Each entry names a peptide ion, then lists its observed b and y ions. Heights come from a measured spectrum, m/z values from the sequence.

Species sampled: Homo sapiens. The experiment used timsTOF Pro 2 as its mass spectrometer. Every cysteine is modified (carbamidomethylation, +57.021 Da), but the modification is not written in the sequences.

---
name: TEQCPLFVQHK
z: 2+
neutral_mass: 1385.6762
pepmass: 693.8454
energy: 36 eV
MZ: [359.156,511.299,658.367,729.324,868.504,975.460,1028.535,1156.593]
rel_int: [76,57,43,43,100,22,31,30]
label: ["b3","y4","y5","b6","y7","b8","y8","y9"]

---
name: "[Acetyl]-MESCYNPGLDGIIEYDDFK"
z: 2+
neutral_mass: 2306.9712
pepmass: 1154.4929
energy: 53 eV
MZ: [294.181,303.101,390.133,409.208,524.235,550.164,687.298,713.227,816.341,827.270,924.323,929.425,981.344,1042.509,1099.531,1214.558,1327.642,1384.663,1481.716]
rel_int: [59,59,60,33,100,62,88,33,20,28,26,39,36,26,19,29,4,33,31]
label: ["y2","b2","b3","y3","y4","b4","y5","b5","y6","b6","b7","y7","b8","y8","y9","y10","y11","y12","y13"]

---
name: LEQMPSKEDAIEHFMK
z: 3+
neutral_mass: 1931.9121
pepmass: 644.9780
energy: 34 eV
MZ: [243.134,278.153,346.165,371.193,425.222,529.745,560.261,562.281,565.263,624.308,667.824,686.327,691.323,716.350,754.856,781.871,804.407,814.413,828.390,845.900,875.444,893.911,910.421,943.455,990.471,1058.482,1119.514,1129.519,1247.609,1334.641,1371.646,1431.694,1562.734]
rel_int: [35,19,24,94,49,20,23,44,21,26,19,19,41,100,17,37,29,23,14,28,14,35,42,17,19,33,21,22,11,7,13,10,9]
label: ["b2","y2","y5^2","b3","y3","b9^2","y9^2","y4","b10^2","y10^2","y11^2","b12^2","y5","y12^2","b13^2","y13^2","y6","b7","b14^2","y14^2","y7","b15^2","y15^2","b8","y8","b9","y9","b10","y10","y11","b12","y12","y13"]

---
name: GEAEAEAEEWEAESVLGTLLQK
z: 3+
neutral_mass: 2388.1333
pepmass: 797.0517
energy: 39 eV
MZ: [388.255,436.284,458.188,501.340,602.387,658.268,659.409,772.493,787.310,916.353,958.593,1102.432,1158.673,1518.587]
rel_int: [100,81,30,30,38,30,55,85,46,63,36,55,32,33]
label: ["y3","y8^2","b5","y4","y5","b7","y6","y7","b8","b9","y9","b10","y11","b14"]

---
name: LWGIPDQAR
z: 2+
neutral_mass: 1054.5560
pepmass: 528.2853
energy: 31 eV
MZ: [246.156,300.171,357.192,374.215,470.276,489.242,567.329,586.294,699.378,756.400,942.479]
rel_int: [18,21,37,11,23,10,15,100,8,51,2]
label: ["y2","b2","b3","y3","b4","y4","b5","y5","y6","y7","y8"]

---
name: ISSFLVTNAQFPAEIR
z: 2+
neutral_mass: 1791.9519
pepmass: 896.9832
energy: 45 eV
MZ: [435.224,548.308,585.336,732.404,860.462,862.467,931.500,933.504,1045.542,1146.590,1358.743]
rel_int: [64,14,59,91,40,54,67,57,55,100,50]
label: ["b4","b5","y5","y6","y7","b8","y8","b9","y9","y10","y12"]

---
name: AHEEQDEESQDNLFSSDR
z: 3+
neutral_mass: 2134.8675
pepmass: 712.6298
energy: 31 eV
MZ: [377.178,464.210,528.199,611.278,710.274,724.362,763.305,838.405,839.317,953.432,968.359,1298.477]
rel_int: [55,60,100,56,71,77,49,38,29,23,54,44]
label: ["y3","y4","b9^2","y5","b6","y6","b13^2","y7","b7","y8","b8","b11"]

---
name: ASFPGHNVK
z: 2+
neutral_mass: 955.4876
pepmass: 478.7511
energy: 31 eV
MZ: [360.224,403.198,497.283,554.305,597.278,651.357,711.321,798.426,885.458]
rel_int: [32,42,46,16,33,100,20,29,83]
label: ["y3","b4","y4","y5","b6","y6","b7","y7","y8"]

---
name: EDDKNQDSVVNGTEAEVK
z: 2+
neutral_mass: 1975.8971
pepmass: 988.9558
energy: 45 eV
MZ: [602.242,946.484,1031.428,1045.552,1247.611,1489.713,1531.651]
rel_int: [91,85,100,45,74,44,72]
label: ["b5","y9","b9","y10","y12","y14","b14"]

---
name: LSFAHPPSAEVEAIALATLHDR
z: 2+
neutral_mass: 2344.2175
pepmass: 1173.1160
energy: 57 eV
MZ: [419.229,556.288,641.337,825.458,896.495,1009.579,1080.616,1209.659]
rel_int: [65,44,70,57,28,100,70,80]
label: ["b4","b5","y5","y7","y8","y9","y10","y11"]

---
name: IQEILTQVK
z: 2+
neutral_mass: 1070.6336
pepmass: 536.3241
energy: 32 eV
MZ: [242.150,371.193,374.240,475.287,484.277,588.372,701.456,830.498,958.557]
rel_int: [26,24,16,99,33,100,53,89,28]
label: ["b2","b3","y3","y4","b4","y5","y6","y7","y8"]

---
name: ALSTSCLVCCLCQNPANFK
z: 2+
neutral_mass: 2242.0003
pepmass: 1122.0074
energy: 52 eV
MZ: [408.224,479.261,576.314,620.271,690.357,818.416,992.454,1091.530,1265.569,1411.592]
rel_int: [78,54,66,53,100,47,43,50,58,81]
label: ["y3","y4","y5","b6","y6","y7","b9","y9","b11","y11"]